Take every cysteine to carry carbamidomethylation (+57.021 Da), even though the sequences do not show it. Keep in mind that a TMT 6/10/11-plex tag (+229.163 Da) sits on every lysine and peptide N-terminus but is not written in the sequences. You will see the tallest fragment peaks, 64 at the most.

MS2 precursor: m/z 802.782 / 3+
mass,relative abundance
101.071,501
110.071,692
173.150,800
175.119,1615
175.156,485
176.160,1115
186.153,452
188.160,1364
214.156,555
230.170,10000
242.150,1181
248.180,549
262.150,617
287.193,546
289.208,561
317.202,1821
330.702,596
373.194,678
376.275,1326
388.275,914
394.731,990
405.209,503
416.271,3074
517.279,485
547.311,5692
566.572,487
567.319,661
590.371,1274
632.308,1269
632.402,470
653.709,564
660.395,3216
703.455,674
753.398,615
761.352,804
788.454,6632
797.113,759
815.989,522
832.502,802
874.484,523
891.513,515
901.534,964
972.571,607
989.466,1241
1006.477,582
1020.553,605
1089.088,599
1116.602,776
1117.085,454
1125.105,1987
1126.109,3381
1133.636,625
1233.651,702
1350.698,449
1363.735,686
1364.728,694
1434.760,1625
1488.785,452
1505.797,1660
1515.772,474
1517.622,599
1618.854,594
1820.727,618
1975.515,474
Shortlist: {"SVMLQIAATELEKEE[+14.0157]SR": "more likely than not", "SVMLQIAATELEKE[+14.0157]ESR": "less likely"}
Same sequence; the site is what is uncertain.
Protein match: Troponin I, fast skeletal muscle (Tnni2, P13412); Organism: Mus musculus; Measured neutral mass: 2405.324 Da
Peaks accounted for (best match): Q immonium at 101.071; y1 at 175.119; int(LQ-CO) at 214.156; cleaved tag at 230.170; int(LQ) at 242.150; y2 at 262.150; a1 at 289.208; b1 at 317.202; int(MLQ) at 373.194; a2 at 388.275; y3 at 405.209; b2 at 416.271; b3 at 547.311; y7(2+) at 567.319; a4 at 632.402; b4 at 660.395; y11(2+) at 753.398; b5 at 788.454; parent-NH3(3+) at 797.113; y5-NH3 at 874.484; y5 at 891.513; b6 at 901.534; b7 at 972.571; y6 at 1020.553; b16(2+) at 1116.602; y7 at 1133.636; y9 at 1363.735; y9 M+1 at 1364.728; y10 at 1434.760; y11-NH3 at 1488.785; y11 at 1505.797

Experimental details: The material is from Mus musculus. Protease for the digest: trypsin. For these measurements the instrument was Q Exactive and fragmentation was done by HCD.